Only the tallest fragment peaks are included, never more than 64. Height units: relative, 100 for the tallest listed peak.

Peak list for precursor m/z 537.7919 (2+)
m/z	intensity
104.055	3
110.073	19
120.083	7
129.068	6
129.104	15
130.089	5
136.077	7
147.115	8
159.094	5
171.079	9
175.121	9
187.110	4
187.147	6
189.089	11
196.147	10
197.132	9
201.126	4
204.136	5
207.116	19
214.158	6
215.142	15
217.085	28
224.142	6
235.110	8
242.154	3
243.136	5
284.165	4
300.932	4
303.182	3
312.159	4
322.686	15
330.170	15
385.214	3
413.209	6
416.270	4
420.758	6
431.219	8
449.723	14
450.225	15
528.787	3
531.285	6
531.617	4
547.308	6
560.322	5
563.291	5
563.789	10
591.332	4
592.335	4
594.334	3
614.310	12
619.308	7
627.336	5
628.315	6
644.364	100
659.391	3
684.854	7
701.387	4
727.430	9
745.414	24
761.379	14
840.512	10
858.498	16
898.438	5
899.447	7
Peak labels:
m/z 104.06: immonium M
m/z 175.12: y1+
m/z 187.15: internal LT-CO
m/z 189.09: a2+
m/z 197.13: internal LT-H2O
m/z 214.16: internal IQ-CO
m/z 215.14: internal LT
m/z 217.09: b2+
m/z 242.15: internal IQ
m/z 303.18: y2+
m/z 312.16: b3-H2O+
m/z 322.69: y5++
m/z 330.17: b3+
m/z 413.21: b4-H2O+
m/z 416.27: y3+
m/z 431.22: b4+
m/z 528.79: p-H2O++
m/z 547.31: y4+
m/z 627.34: y5-NH3+
m/z 644.36: y5+
m/z 745.41: y6+
m/z 858.50: y7+
Putative IDs: {"TDLTPMIQR": "secure"}
PTMs: none
Chemical formula: C45H79N13O15S
Monoisotopic mass: 1073.5539 Da
Error: +14.2 ppm
Bonds covered: 7 of 8
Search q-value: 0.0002
Observed mass: 1073.569 Da

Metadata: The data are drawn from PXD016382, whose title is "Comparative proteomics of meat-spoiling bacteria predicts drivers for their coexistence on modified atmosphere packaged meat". Conditions of this sample: material: bacterial cells; medium: meat simulation medium; time: exponential growth phase. Cleavage enzyme: trypsin. Instrument = Q Exactive HF-X; fragmentation = HCD.